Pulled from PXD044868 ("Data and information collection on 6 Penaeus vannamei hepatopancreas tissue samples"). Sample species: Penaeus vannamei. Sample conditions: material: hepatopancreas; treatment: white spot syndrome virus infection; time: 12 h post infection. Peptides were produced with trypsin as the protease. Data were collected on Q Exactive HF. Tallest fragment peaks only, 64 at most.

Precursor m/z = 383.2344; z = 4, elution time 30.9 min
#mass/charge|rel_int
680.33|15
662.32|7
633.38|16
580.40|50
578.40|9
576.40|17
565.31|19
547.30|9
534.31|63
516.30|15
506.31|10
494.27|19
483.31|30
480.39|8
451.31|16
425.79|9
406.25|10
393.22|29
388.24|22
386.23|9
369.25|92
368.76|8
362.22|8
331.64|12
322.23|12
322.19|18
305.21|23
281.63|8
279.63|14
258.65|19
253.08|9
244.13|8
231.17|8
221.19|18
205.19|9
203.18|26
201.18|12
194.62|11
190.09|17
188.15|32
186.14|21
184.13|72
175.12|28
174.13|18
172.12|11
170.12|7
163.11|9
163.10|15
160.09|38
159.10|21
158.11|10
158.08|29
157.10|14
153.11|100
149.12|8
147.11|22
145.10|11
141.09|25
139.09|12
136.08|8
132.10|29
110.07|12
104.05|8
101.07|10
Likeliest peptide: (+304.21)-K(+304.21)LDATAFR (prob. 0.99)
Mods: an iTRAQ 8-plex tag on the N-terminus and an iTRAQ 8-plex tag on K1 | Molecular formula: C55[13C]14H116N18[15N]2O18 | Precursor mass error: -6.6 ppm | Backbone bonds with an ion: 7 of 7 | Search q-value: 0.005 | Residues whose order the peaks leave open: none
Peaks accounted for: y1 175.12, int ATA 244.13, y2 322.19, b1^2 369.25, y3 393.22, b2^2 425.79, b3^2 483.31, y4 494.27, y5-H2O 547.30, y5 565.31, y6-H2O 662.32, y6 680.33